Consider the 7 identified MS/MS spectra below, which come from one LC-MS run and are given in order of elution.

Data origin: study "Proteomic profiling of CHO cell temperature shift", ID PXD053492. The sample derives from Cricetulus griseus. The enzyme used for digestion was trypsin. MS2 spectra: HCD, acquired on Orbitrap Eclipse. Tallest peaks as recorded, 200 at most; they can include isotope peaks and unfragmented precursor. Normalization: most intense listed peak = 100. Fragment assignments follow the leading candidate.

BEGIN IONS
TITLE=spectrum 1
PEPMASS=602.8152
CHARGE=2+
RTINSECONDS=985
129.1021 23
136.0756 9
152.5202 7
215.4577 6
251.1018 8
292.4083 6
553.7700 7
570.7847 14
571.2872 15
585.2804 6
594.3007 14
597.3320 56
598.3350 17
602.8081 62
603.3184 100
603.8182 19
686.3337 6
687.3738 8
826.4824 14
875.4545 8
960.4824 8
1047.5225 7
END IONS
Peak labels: y5 (597.3320); y7 (826.4824); b2 (251.1018); p-NH3++ (594.3007); Imm-Y (136.0756); y5 isotope (598.3350)
Potential peptides:
* YSQTKPPVER [probable]
Modified residues: none
Calculated monoisotopic mass: 1203.6248 Da
Share of listed intensity explained: 28%
Protein: MICOS complex subunit (Apoo, A0A9J7K228)
Residues the ladder does not order: Y1-S2, T4-K5, P6-R10

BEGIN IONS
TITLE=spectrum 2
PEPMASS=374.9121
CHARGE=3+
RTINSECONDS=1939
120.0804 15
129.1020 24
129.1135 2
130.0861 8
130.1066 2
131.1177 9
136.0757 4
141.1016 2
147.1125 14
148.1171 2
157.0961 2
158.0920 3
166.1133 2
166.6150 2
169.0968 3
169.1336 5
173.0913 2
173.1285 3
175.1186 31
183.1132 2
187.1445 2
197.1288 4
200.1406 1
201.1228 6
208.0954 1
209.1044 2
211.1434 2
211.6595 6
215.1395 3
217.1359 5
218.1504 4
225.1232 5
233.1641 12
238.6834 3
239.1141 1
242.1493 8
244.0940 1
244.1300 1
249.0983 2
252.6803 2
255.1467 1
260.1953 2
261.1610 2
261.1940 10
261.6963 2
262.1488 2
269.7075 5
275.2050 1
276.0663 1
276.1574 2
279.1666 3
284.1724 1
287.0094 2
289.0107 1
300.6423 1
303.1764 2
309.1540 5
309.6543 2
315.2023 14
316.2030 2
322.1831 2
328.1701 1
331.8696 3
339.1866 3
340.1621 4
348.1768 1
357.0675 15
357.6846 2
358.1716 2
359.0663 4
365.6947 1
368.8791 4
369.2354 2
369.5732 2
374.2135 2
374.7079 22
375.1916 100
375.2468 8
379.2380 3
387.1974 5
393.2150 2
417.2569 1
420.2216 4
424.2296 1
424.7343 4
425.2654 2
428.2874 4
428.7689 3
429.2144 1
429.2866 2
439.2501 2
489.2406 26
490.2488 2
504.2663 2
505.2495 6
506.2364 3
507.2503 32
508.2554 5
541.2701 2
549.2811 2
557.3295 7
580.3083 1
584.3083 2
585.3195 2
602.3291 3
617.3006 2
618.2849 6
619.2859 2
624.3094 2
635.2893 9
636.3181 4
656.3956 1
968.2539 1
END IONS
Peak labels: y1 (147.1125); y2 (218.1504); y3 (315.2023); y4 (428.2874); y5 (557.3295); y5++ (279.1666); y6 (656.3956); b2++ (129.1020); y1-NH3 (130.0861); y2-H2O (200.1406); y2-NH3 (201.1228); p-NH3+++ (369.2354); y1 isotope (148.1171); y3 isotope (316.2030); p-NH3+++ isotope (369.5732); y4 isotope (429.2866)
Potential peptides:
* KKPLVELPAK [secure]
Modified residues: none
Calculated monoisotopic mass: 1121.7172 Da
Share of listed intensity explained: 16%
Residues the ladder does not order: P3-L4

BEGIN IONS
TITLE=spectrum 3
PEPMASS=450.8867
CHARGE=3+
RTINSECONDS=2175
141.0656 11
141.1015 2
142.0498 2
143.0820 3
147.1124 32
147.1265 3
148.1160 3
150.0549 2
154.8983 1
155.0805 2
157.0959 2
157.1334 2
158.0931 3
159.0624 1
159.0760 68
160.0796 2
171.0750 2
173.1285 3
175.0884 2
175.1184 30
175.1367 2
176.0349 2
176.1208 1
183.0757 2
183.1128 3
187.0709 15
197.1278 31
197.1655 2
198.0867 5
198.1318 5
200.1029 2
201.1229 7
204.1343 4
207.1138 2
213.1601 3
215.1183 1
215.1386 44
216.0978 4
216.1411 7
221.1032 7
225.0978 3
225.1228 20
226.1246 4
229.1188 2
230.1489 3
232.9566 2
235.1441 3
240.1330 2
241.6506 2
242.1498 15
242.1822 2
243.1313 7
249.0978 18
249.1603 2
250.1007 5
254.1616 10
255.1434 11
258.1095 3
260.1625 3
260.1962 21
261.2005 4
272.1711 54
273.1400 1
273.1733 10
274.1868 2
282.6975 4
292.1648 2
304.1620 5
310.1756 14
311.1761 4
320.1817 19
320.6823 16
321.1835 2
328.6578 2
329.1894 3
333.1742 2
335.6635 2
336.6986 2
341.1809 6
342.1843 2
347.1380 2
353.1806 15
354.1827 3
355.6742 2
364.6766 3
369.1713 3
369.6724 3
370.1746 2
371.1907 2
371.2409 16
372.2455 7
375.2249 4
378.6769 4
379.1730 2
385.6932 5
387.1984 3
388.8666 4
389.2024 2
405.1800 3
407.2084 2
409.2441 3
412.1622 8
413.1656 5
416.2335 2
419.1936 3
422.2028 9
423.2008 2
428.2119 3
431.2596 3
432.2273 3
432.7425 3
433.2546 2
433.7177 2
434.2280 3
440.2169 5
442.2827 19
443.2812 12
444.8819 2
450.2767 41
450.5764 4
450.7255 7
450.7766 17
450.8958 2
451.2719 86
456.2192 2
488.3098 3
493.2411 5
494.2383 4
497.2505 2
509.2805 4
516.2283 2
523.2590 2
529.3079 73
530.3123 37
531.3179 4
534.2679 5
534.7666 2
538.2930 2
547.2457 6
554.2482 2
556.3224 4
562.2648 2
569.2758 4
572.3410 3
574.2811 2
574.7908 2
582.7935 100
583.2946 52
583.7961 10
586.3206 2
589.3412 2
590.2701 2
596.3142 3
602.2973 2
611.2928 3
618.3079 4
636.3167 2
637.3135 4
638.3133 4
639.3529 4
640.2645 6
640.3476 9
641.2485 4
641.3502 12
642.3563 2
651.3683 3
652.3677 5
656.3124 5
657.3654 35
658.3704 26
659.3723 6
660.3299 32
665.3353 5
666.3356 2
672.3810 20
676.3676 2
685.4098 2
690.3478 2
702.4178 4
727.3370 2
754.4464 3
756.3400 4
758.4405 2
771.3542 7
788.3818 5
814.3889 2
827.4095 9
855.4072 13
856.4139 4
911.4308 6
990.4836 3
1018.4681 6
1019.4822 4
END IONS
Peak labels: y1 (147.1124); y2 (310.1756); y3 (409.2441); y4 (569.2758); y5 (656.3124); y5++ (328.6578); y6 (727.3370); y8 (911.4308); y8++ (456.2192); y9++ (534.2679); y10++ (582.7935); y10+++ (388.8666); y11++ (618.3079); b2 (187.0709); y2-H2O (292.1648); y10-NH3++ (574.2811); b4-NH3 (423.2008); a2 (159.0760); p-H2O+++ (444.8819); int. SC(+57.02)V (347.1380); int. PRPSA (509.2805); int. PRPSAS (596.3142); y1 isotope (148.1160); a2 isotope (160.0796); y2 isotope (311.1761); y10+++ isotope (389.2024); y9++ isotope (534.7666); y10++ isotope (583.2946); y10++ 2nd isotope (583.7961)
Potential peptides:
* DAPRPSASC(+57.02)VYK [secure]
Modified residues: carbamidomethylation on C9
Calculated monoisotopic mass: 1349.6398 Da
Share of listed intensity explained: 23%
Protein: Vitamin K-dependent gamma-carboxylase (Ggcx, G3HPZ1)
Residues the ladder does not order: P5-S6

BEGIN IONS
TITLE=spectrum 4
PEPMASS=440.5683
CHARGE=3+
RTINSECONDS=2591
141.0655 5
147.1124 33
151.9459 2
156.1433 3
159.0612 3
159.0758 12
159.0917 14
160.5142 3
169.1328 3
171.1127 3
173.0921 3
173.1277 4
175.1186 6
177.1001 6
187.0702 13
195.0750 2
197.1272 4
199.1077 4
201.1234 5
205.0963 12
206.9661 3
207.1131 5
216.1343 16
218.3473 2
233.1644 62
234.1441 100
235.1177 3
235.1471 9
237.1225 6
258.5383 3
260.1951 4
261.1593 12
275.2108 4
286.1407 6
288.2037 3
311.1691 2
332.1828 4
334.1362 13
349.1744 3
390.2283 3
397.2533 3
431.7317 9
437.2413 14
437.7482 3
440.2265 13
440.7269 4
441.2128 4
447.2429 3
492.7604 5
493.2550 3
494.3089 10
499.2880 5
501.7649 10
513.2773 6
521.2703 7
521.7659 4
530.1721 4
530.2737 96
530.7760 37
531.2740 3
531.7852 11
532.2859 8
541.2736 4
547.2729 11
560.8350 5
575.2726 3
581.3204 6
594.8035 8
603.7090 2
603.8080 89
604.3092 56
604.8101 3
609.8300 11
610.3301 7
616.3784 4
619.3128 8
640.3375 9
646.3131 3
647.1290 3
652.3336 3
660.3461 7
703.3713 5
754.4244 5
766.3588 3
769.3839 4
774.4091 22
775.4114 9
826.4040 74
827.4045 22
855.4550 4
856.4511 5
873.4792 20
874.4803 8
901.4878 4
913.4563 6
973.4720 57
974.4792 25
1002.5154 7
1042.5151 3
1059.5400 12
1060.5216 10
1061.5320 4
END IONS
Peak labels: y1 (147.1124); y2 (234.1441); y3 (349.1744); y5 (547.2729); y6 (703.3713); y7 (774.4091); y8 (873.4792); y8++ (437.2413); y9 (1002.5154); y9++ (501.7649); y10 (1059.5400); y10++ (530.2737); y11++ (603.8080); b2 (261.1593); y2-H2O (216.1343); y8-NH3 (856.4511); y9-H2O++ (492.7604); y9-NH3++ (493.2550); y10-NH3 (1042.5151); y10-H2O++ (521.2703); y11-H2O++ (594.8035); a2 (233.1644); p++ (660.3461); int. GE-CO (159.0758); int. VA (171.1127); int. FG-CO (177.1001); int. GE (187.0702); int. PT (199.1077); int. FG (205.0963); int. GEV (286.1407); int. FGE (334.1362); y2 isotope (235.1471); y10++ isotope (530.7760); y10++ 2nd isotope (531.2740); y11++ isotope (604.3092); y11++ 2nd isotope (604.8101); y7 isotope (775.4114); y8 isotope (874.4803)
Potential peptides:
* IFGEVARPTDSK [secure]
Modified residues: none
Calculated monoisotopic mass: 1318.6881 Da
Share of listed intensity explained: 61%
Protein: Small ribosomal subunit protein mS33 (Mrps33, G3HGK4)
Residues the ladder does not order: P8-T9

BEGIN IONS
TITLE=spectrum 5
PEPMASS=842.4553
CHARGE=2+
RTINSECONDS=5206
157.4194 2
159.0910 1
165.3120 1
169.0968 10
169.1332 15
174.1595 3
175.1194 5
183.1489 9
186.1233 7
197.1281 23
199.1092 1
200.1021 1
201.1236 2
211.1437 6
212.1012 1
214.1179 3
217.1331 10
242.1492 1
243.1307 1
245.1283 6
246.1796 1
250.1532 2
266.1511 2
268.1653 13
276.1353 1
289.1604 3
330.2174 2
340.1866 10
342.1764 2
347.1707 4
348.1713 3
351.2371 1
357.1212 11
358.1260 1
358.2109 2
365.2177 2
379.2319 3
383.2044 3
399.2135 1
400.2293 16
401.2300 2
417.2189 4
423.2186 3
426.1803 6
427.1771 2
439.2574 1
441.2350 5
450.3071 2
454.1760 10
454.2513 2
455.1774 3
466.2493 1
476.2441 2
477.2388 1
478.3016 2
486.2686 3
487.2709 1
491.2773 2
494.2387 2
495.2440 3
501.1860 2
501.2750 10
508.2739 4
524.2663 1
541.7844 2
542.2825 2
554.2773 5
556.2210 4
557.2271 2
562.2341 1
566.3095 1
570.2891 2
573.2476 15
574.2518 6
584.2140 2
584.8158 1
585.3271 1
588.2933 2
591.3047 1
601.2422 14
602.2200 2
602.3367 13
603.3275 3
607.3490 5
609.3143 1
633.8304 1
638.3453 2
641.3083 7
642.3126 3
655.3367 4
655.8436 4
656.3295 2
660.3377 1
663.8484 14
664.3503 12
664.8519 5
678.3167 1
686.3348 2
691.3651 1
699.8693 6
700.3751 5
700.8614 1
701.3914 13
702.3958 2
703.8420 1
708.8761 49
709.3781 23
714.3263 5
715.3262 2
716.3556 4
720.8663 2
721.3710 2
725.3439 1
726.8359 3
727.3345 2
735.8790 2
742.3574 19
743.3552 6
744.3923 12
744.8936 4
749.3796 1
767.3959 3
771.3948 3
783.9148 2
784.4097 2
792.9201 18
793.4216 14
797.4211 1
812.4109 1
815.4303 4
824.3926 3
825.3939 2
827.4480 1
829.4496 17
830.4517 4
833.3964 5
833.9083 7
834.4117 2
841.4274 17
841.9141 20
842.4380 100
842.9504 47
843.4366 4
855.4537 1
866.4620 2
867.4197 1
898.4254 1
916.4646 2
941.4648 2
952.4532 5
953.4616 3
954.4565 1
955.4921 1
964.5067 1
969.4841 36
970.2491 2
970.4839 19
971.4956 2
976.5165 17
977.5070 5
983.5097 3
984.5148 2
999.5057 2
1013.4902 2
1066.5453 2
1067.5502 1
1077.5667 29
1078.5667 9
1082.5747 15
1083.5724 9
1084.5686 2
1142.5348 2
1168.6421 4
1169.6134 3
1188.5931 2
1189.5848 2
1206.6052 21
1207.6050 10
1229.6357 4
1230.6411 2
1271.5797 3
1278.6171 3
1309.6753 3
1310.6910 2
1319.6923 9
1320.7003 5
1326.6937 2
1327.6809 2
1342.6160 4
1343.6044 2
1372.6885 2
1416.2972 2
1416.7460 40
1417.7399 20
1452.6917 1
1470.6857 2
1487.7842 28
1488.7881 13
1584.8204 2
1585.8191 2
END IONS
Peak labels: y1 (175.1194); y3 (400.2293); y4 (501.2750); y6 (701.3914); y7 (829.4496); y8 (976.5165); y9 (1077.5667); y10 (1206.6052); y11 (1319.6923); y12 (1416.7460); y12++ (708.8761); y13 (1487.7842); y13++ (744.3923); y14 (1584.8204); y14++ (792.9201); b2 (197.1281); b3 (268.1653); b4 (365.2177); b5 (478.3016); b6 (607.3490); b8 (855.4537); b9 (983.5097); b10 (1082.5747); y3-NH3 (383.2044); y10-H2O (1188.5931); y12-H2O++ (699.8693); y13-NH3++ (735.8790); y14-H2O++ (783.9148); y14-NH3++ (784.4097); b3-H2O (250.1532); a2 (169.1332); a5 (450.3071); int. PA (169.0968); int. PL-CO (183.1489); int. TP (199.1092); int. VT (201.1236); int. PL (211.1437); int. PAP (266.1511); int. FQ (276.1353); int. PLE (340.1866); int. PAPL (379.2319); int. PLET (441.2350); int. PAPLE (508.2739); int. PLETFQ (716.3556); y3 isotope (401.2300); y12-H2O++ isotope (700.3751); y6 isotope (702.3958); y12++ isotope (709.3781); y13++ isotope (744.8936); y14++ isotope (793.4216); y7 isotope (830.4517); b9 isotope (984.5148); y9 isotope (1078.5667); b10 isotope (1083.5724); b10 2nd isotope (1084.5686); y10 isotope (1207.6050); y11 isotope (1320.7003); y12 isotope (1417.7399); y13 isotope (1488.7881); y14 isotope (1585.8191)
Potential peptides:
* VPAPLETFQVTTPQR [secure]
Modified residues: none
Calculated monoisotopic mass: 1682.8992 Da
Share of listed intensity explained: 46%
Protein: Delta(14)-sterol reductase LBR (Lbr, G3GRA0)
Residues the ladder does not order: P13-Q14

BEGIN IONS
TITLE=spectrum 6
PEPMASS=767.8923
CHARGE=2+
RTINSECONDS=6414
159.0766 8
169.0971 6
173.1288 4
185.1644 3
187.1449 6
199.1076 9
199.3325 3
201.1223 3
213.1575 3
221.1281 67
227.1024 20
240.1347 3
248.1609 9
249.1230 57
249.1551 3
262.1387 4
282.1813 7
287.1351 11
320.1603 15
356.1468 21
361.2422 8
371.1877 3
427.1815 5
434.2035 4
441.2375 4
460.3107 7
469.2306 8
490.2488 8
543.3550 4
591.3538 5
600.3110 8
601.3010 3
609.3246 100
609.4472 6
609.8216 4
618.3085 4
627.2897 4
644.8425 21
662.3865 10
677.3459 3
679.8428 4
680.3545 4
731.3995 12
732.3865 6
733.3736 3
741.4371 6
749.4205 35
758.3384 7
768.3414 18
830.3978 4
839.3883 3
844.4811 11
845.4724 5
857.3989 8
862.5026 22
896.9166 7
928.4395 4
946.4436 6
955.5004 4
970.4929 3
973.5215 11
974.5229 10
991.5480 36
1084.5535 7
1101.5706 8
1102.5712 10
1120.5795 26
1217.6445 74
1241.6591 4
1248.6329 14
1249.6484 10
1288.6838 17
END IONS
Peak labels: y2 (262.1387); y4 (490.2488); y5 (618.3085); y6 (731.3995); y7 (844.4811); y8 (973.5215); y9 (1101.5706); y10 (1248.6329); b2 (159.0766); b3 (287.1351); b4 (434.2035); y8-H2O (955.5004); y9-NH3 (1084.5535); y11-H2O++ (679.8428); y11-NH3++ (680.3545); y8 isotope (974.5229); y9 isotope (1102.5712)
Potential peptides:
* SAQFQELLQDLDK [probable]
Modified residues: none
Calculated monoisotopic mass: 1533.7675 Da
Share of listed intensity explained: 15%
Residues the ladder does not order: S1-A2, D10-L11, D12-K13

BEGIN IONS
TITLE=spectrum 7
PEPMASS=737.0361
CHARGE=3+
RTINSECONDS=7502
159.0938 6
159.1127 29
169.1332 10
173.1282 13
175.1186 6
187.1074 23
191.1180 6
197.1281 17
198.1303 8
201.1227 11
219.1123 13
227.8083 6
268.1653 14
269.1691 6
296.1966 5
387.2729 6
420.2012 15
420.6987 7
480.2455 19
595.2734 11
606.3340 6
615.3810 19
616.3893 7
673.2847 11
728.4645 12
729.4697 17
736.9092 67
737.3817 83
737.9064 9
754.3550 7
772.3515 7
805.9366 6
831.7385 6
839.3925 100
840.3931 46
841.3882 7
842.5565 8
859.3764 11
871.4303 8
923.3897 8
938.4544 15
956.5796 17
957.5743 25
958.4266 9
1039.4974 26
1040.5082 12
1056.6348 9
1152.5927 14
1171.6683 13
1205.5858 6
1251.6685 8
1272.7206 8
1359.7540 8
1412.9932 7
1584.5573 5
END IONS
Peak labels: y4 (480.2455); y5 (595.2734); y7 (839.3925); y7++ (420.2012); y8 (938.4544); y9 (1039.4974); y10 (1152.5927); y11 (1251.6685); b2 (187.1074); b9 (859.3764); a2 (159.1127); int. VP-CO (169.1332); int. TV-CO (173.1282); int. VP (197.1281); int. TV (201.1227); y7++ isotope (420.6987); y7 isotope (840.3931); y9 isotope (1040.5082)
Potential peptides:
* SVLGSDANDVVITVPFDFGEK [probable]
Modified residues: none
Calculated monoisotopic mass: 2208.0950 Da
Share of listed intensity explained: 45%
Protein: Heat shock 70 kDa protein 14 (Hspa14, A0A8C2LPY7)
Residues the ladder does not order: S1-V2, L3-D9, P15-F16, F18-K21